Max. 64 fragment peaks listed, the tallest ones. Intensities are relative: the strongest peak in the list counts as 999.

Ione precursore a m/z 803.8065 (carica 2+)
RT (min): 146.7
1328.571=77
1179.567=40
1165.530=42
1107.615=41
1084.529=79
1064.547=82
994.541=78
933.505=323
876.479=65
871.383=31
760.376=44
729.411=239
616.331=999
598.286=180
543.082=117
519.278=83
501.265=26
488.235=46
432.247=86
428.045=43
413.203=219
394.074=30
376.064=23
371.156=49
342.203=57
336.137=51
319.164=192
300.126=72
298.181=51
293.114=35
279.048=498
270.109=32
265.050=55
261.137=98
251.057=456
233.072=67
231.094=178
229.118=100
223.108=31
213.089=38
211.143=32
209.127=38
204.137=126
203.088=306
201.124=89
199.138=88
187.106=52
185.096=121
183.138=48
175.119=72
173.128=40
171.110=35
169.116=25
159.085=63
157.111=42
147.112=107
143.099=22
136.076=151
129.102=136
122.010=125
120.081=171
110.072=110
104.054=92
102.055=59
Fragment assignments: {"147.112": "y1 +K", "204.137": "y2 +G", "319.164": "y3 +D", "432.247": "y4 +L", "519.278": "y5 +S", "616.331": "y6 +P", "729.411": "y7 +L", "876.479": "y8 +F", "933.505": "y9 +G", "1064.547": "y10 +M", "1179.567": "y11 +D", "1328.571": "y12 +C[+45.9877]", "279.048": "b2 +C[+45.9877]E", "428.045": "b3 +C[+45.9877]", "129.102": "y1-H2O", "187.106": "y2-NH3", "501.265": "y5-H2O", "122.010": "a1", "251.057": "a2", "173.128": "internal SL-CO", "201.124": "internal SL", "211.143": "internal LP", "229.118": "internal LD", "336.137": "internal MGF", "376.064": "internal EC[+45.9877]D-H2O", "394.074": "internal EC[+45.9877]D", "413.203": "internal PSLD", "102.055": "E immonium", "104.054": "M immonium", "120.081": "F immonium"}
Proposed peptide: C[+45.9877]EC[+45.9877]DMGFLPSLDGK 99%
Chemical formula: C65H103N15O22S5 | Monoisotopic mass: 1605.6006 Da | Precursor error: -1.3 ppm | Bond coverage: 12 of 13 | From protein: Fibrillin-1 (FBN1, A0A8V0ZDK1) | Residues: 1427-1440 | Precursor neutral mass: 1605.598 Da | Order taken from the database: C1-E2

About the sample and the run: The sample was prepared from Gallus gallus. Sample details: strain: specific-pathogen-free White Leghorn; material: spleen; time: 4 days post-infection. Protease for the digest: trypsin. The experiment used Q Exactive as its mass spectrometer.